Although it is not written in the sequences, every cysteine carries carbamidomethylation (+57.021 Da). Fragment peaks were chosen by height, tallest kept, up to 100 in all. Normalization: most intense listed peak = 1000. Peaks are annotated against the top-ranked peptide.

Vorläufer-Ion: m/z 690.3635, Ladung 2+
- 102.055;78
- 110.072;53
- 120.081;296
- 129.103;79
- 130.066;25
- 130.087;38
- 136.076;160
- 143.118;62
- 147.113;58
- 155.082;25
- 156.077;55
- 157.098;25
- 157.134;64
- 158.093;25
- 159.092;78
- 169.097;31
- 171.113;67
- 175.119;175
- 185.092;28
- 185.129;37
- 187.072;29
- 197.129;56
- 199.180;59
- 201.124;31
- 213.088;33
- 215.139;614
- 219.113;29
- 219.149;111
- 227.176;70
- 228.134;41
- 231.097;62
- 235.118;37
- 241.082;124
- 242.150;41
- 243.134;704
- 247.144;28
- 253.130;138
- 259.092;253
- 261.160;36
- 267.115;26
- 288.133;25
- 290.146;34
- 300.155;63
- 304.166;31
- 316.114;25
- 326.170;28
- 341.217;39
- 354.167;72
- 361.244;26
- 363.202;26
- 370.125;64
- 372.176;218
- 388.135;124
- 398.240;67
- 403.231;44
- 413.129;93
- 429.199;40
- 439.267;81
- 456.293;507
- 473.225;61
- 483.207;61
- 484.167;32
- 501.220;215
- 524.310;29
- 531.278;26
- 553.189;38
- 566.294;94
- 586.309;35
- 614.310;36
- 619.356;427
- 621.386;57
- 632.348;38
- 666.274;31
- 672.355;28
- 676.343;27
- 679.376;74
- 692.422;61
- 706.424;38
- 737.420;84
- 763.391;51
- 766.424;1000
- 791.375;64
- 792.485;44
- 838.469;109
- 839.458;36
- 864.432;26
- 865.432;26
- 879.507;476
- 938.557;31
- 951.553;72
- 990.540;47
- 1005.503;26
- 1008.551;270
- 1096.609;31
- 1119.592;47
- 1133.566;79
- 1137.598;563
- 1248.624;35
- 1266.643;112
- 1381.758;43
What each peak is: y1 +R (175.119), y4 +PAL (456.293), y5 +Y (619.356), y6 +F (766.424), y7 +I (879.507), y8 +E (1008.551), y9 +E (1137.598), y10 +E (1266.643), b2 +IE (243.134), b3 +E (372.176), b4 +E (501.220), y1-17 (158.093), y4-17 (439.267), y8-18 (990.540), y9-18 (1119.592), y10-18 (1248.624), b3-18 (354.167), b4-18 (483.207), a2 (215.139), a4 (473.225), internal-AL-28 (157.134), internal-PA (169.097), internal-AL (185.129), internal-EE-28 (231.097), internal-EE-18 (241.082), internal-EE (259.092), internal-IF (261.160), internal-EEE-18 (370.125), internal-EEE (388.135), imm. E (102.055), imm. F (120.081), imm. Y (136.076)
Peptide: IEEEIFYPALR, 99%
Modified residues: none; Elemental formula: C65H98N14O19; Error: -0.6 ppm; Backbone bonds with an ion: 8 of 10; Order not shown by the fragments: P8-L10

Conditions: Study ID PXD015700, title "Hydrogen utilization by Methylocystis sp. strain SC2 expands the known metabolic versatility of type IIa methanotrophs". Taxon: Methylocystis hydrogenophila. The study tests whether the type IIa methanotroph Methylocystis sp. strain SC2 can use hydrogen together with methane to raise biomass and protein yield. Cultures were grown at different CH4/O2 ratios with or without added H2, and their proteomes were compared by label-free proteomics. Sample conditions: strain: SC2; material: cells. The enzyme used for digestion was trypsin. The peptides were measured on Q Exactive.